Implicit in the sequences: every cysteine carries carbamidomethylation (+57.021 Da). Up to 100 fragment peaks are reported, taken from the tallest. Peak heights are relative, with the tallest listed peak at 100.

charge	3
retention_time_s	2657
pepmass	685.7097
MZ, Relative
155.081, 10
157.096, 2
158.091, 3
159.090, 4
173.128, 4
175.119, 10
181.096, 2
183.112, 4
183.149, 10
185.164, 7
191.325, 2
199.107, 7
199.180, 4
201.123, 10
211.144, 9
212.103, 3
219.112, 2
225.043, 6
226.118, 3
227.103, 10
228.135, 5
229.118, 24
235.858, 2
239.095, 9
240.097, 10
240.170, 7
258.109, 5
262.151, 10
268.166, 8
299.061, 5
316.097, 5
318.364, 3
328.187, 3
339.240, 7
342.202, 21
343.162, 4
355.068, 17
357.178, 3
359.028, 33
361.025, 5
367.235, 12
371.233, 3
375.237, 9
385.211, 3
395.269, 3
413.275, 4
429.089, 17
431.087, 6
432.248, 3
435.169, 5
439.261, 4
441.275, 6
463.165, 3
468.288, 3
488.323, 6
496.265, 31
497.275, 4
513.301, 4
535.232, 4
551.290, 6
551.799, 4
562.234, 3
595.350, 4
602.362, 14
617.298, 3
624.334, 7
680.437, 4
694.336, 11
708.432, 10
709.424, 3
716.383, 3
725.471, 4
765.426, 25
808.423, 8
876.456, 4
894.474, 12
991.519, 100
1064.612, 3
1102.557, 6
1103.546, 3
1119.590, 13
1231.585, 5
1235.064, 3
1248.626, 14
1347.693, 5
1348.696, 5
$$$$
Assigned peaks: 175.119 y(1) +R, 262.151 y(2) +S, 375.237 y(3) +L, 488.323 y(4) +L, 602.362 y(5) +N, 765.426 y(6) +Y, 894.474 y(7) +E, 991.519 y(8) +P, 496.265 y(8)^2, 1119.590 y(9) +Q, 1248.626 y(10) +E, 1347.693 y(11) +V, 229.118 b(2) +LD, 342.202 b(3) +L, 441.275 b(4) +V, 595.350 b(6) +GP, 708.432 b(7) +I, 1064.612 b(10) +VEQ, 158.091 y(1)-NH3, 876.456 y(7)-H2O, 1102.557 y(9)-NH3, 551.290 y(9)-H2O^2, 1231.585 y(10)-NH3, 201.123 a(2), 413.275 a(4), 680.437 a(7), 155.081 GP internal, 157.096 VG internal, 183.149 PI-CO internal, 199.107 PE-CO internal, 211.144 PI internal, 226.118 QP internal, 227.103 PE internal, 228.135 NL internal, 240.097 EQ-H2O internal, 258.109 EQ internal, 268.166 GPI internal, 328.187 DLV internal, 357.178 VEQ internal, 367.235 LVGP internal, 385.211 DLVG internal, 617.298 PEYNL internal, 1348.696 y(11) isotope
Call: LDLVGPIVEQPEYNLLSR
Reliability: 0.99
Modified residues: none; Molecular formula: C93H151N23O29; Monoisotopic mass: 2054.1048 Da; Precursor error: +1.2 ppm; Share of listed intensity explained: 66%; Bond coverage: 15 of 17; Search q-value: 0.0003; Residues whose order the peaks leave open: L1-D2, G5-P6

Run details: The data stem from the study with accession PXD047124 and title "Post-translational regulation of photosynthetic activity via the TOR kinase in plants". The sample was sourced from Nicotiana benthamiana. The sample: material: leaf; treatment: biotin labelling; time: 30 min; extract: streptavidin enrichment of biotinylated proteins. The proteins underwent trypsin digestion. Setup: Q Exactive, HCD.